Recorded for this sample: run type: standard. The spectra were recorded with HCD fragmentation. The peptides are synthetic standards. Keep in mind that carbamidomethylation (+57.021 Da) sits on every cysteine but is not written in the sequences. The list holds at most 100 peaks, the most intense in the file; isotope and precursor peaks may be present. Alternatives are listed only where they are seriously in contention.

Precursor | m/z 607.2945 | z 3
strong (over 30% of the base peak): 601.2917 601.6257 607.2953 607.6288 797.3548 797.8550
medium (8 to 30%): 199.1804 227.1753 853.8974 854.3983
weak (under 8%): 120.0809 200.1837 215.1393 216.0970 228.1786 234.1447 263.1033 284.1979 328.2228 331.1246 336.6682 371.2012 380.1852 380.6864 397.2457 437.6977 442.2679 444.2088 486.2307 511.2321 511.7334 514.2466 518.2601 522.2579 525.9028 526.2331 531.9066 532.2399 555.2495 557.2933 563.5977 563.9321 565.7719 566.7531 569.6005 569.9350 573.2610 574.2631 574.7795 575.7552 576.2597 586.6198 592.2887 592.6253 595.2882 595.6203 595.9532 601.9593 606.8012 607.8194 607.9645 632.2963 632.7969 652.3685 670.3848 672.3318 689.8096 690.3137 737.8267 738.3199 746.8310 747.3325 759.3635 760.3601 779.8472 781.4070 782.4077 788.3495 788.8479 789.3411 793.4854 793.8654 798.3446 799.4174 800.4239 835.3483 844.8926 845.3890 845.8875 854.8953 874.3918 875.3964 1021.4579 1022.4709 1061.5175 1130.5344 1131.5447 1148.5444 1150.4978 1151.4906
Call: ILTNDLEFDSVSDHSK - near certain, 99%
Modifications: none | Formula: C78H122N20O30 | Error: -1.0 ppm | Order not shown by the fragments: S15-K16
Fragment annotation: 797.3548 -> y14^2+ | 797.8550 -> y14^2+ 13C | 607.2953 -> parent^3+ | 601.2917 -> parent-H2O^3+ | 601.6257 -> parent-H2O^3+ 13C | 607.6288 -> parent^3+ 13C | 199.1804 -> a2 | 227.1753 -> b2 | 853.8974 -> y15^2+ | 854.3983 -> y15^2+ 13C | 746.8310 -> y13^2+ | 573.2610 -> y5 | 747.3325 -> y13^2+ 13C | 788.3495 -> y14-H2O^2+ | 788.8479 -> y14-H2O^2+ 13C | 601.9593 -> parent-H2O^3+ 13C2 | 569.6005 -> y15^3+ | 759.3635 -> y7 | 511.2321 -> y9^2+ | 689.8096 -> y12^2+ | 531.9066 -> y14^3+ | 632.2963 -> y11^2+ | 569.9350 -> y15^3+ 13C | 1021.4579 -> y9 | 380.1852 -> y7^2+ | 874.3918 -> y8 | 328.2228 -> b3 | 200.1837 -> a2 13C | 607.9645 -> parent^3+ 13C2 | 845.3890 -> y15-H2O^2+ 13C | 844.8926 -> y15-H2O^2+ | 690.3137 -> y12^2+ 13C | 228.1786 -> b2 13C | 331.1246 -> internal-TND | 120.0809 -> immonium F | 672.3318 -> y6 | 799.4174 -> b7 | 532.2399 -> y14^3+ 13C | 575.7552 -> y10^2+ | 632.7969 -> y11^2+ 13C | 557.2933 -> b5 | 1150.4978 -> y10 | 234.1447 -> y2 | 263.1033 -> internal-FD | 574.2631 -> y5 13C | 781.4070 -> b7-H2O | 511.7334 -> y9^2+ 13C | 437.6977 -> y8^2+ | 444.2088 -> internal-LTND | 486.2307 -> y4 | 380.6864 -> y7^2+ 13C | 371.2012 -> y3 | 1130.5344 -> b10-H2O | 854.8953 -> y15^2+ 13C2 | 576.2597 -> y10^2+ 13C | 782.4077 -> b7-H2O 13C | 760.3601 -> y7 13C | 875.3964 -> y8 13C | 738.3199 -> y13-NH3^2+ | 336.6682 -> y6^2+ | 216.0970 -> internal-TN | 1061.5175 -> b9 | 555.2495 -> y5-H2O | 845.8875 -> y15-H2O^2+ 13C2 | 215.1393 -> internal-LT | 566.7531 -> y10-H2O^2+ | 1131.5447 -> b10-H2O 13C | 793.8654 -> b14^2+ | 652.3685 -> b6-H2O | 442.2679 -> b4 | 737.8267 -> y13-H2O^2+ | 1148.5444 -> b10 | 800.4239 -> b7 13C